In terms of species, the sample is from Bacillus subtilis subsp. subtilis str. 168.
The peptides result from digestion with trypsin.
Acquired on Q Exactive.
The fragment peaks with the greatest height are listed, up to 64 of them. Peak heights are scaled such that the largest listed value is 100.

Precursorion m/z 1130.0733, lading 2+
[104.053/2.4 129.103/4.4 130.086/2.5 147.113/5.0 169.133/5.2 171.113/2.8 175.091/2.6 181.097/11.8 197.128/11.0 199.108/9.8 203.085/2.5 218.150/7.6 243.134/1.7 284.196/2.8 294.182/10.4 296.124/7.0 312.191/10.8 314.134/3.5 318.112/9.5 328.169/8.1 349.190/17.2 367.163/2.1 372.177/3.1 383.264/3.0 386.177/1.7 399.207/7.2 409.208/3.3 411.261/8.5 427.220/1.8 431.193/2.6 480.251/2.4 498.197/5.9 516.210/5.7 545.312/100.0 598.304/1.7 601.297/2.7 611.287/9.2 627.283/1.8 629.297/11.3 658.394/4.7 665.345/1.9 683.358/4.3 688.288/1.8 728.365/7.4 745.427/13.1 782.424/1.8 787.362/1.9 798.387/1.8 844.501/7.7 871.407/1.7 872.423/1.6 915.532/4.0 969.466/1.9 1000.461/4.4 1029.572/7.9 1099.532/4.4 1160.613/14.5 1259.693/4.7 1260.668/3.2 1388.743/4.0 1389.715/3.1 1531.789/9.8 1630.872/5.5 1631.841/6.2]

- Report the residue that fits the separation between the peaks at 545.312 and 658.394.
  A residue mass of 113.084, that of leucine or isoleucine (L/I), matches the observed gap of 113.082.

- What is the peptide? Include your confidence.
  MADPTIVEEIMNAVSIPVMAK
Match confidence: very high, 99%

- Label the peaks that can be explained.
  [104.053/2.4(M immonium) 129.103/4.4(y1-H2O+) 130.086/2.5(y1-NH3+) 147.113/5.0(y1+) 169.133/5.2(internal-PV-CO) 171.113/2.8(internal-AV) 175.091/2.6(a2+) 181.097/11.8(internal-PT-H2O) 197.128/11.0(internal-PV) 199.108/9.8(internal-PT) 203.085/2.5(b2+) 218.150/7.6(y2+) 243.134/1.7(internal-EI) 284.196/2.8(?) 294.182/10.4(internal-PTI-H2O) 296.124/7.0(internal-DPT-H2O) 312.191/10.8(internal-PTI) 314.134/3.5(internal-DPT) 318.112/9.5(b3+) 328.169/8.1(internal-PVM) 349.190/17.2(y3+) 367.163/2.1(?) 372.177/3.1(internal-EEI) 383.264/3.0(?) 386.177/1.7(?) 399.207/7.2(internal-PVMA) 409.208/3.3(?) 411.261/8.5(internal-PTIV) 427.220/1.8(internal-DPTI) 431.193/2.6(?) 480.251/2.4(?) 498.197/5.9(b5-H2O+) 516.210/5.7(b5+) 545.312/100.0(y5+) 598.304/1.7(?) 601.297/2.7(a6+) 611.287/9.2(b6-H2O+) 627.283/1.8(?) 629.297/11.3(b6+) 658.394/4.7(y6+) 665.345/1.9(?) 683.358/4.3(?) 688.288/1.8(?) 728.365/7.4(b7+) 745.427/13.1(y7+) 782.424/1.8(?) 787.362/1.9(?) 798.387/1.8(?) 844.501/7.7(y8+) 871.407/1.7(?) 872.423/1.6(?) 915.532/4.0(y9+) 969.466/1.9(?) 1000.461/4.4(?) 1029.572/7.9(y10+) 1099.532/4.4(b10+) 1160.613/14.5(y11+) 1259.693/4.7(?) 1260.668/3.2(?) 1388.743/4.0(?) 1389.715/3.1(?) 1531.789/9.8(y14+) 1630.872/5.5(?) 1631.841/6.2(?)]

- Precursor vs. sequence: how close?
  Theory gives m/z 1130.0753; the error is then -1.8 ppm.

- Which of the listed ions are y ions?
  y1, y2, y3, y5, y6, y7, y8, y9, y10, y11 and y14.